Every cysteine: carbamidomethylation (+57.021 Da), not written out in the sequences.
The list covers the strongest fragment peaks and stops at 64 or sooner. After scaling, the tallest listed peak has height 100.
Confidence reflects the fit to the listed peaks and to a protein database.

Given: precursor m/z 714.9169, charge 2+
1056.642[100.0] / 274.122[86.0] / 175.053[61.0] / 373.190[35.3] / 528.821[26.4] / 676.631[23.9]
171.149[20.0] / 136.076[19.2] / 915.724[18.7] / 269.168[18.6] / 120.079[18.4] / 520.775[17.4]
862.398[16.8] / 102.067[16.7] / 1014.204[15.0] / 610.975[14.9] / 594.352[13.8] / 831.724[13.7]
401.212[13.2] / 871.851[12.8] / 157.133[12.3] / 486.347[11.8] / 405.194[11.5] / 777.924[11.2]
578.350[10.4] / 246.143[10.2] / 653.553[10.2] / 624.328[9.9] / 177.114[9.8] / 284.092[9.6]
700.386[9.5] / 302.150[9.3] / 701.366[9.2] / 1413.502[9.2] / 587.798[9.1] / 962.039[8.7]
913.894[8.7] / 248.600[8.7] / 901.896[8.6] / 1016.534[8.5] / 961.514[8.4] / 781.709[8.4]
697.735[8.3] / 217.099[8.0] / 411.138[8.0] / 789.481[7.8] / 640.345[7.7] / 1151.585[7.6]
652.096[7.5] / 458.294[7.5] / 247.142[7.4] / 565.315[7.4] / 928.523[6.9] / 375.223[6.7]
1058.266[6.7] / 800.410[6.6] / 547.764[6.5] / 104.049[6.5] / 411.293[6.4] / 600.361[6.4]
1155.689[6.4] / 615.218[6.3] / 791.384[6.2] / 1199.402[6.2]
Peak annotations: 458.294 y4 | 789.481 y7 +ALF | 1056.642 y10 +PVA | 528.821 y10^2 | 1155.689 y11 +V | 578.350 y11^2 | 175.053 b1 +[Carbamyl]-M | 274.122 b2 +V | 373.190 b3 +V | 640.345 b6 +PVA | 104.049 imm(M) | 120.079 imm(F)
Shortlist:
1) [Carbamyl]-MVVPVAALFTPLK - weak
Neutral mass: 1427.819 Da

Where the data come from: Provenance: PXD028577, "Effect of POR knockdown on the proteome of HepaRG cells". Sample origin: Homo sapiens. Sample conditions: strain: HepaRG; material: differentiated HepaRG cells; genotype: vector control. For digestion, trypsin was used. These spectra were measured on 6550 iFunnel Q-TOF LC/MS.